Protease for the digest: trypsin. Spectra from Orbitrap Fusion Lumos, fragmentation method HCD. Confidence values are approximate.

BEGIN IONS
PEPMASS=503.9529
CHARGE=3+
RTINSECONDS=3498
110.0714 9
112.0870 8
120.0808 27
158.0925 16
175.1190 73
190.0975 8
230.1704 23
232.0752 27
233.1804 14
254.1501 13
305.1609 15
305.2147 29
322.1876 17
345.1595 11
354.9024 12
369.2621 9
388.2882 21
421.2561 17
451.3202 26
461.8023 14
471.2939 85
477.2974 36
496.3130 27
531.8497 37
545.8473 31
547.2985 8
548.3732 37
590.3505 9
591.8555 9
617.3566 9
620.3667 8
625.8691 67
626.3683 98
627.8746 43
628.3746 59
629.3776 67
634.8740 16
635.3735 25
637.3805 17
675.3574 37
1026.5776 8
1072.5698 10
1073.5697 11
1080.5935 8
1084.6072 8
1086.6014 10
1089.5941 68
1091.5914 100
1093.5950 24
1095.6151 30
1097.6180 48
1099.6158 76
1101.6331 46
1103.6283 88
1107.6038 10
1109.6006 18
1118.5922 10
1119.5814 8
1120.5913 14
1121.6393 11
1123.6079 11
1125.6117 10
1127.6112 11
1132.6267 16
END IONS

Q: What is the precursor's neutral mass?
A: Evaluating 3 × (m/z − 1.00728) gives 1508.837 Da.

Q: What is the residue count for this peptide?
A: The peptide has 8 residues.

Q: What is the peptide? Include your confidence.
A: (tmtpro)-K(tmtpro)GAGS(ph)VFR
Confidence: 99%

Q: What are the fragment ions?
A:
471.2939,p-H3PO4+++
175.1190,y1
1089.5941,b5
675.3574,y7-H3PO4
545.8473,b6-H3PO4++
305.2147,intact tag
120.0808,immonium F
496.3130,b5-H3PO4++
322.1876,y2
421.2561,y3
158.0925,y1-NH3
305.1609,y2-NH3
461.8023,b4++
1073.5697,b5-NH3 M+1
1072.5698,b5-NH3
369.2621,b1++
547.2985,y5-H3PO4
112.0870,immonium R-NH3

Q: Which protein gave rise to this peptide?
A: Large ribosomal subunit protein uL2 (RPL8, P62917), residues 10 to 17.

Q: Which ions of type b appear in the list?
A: b1, b4 and b5.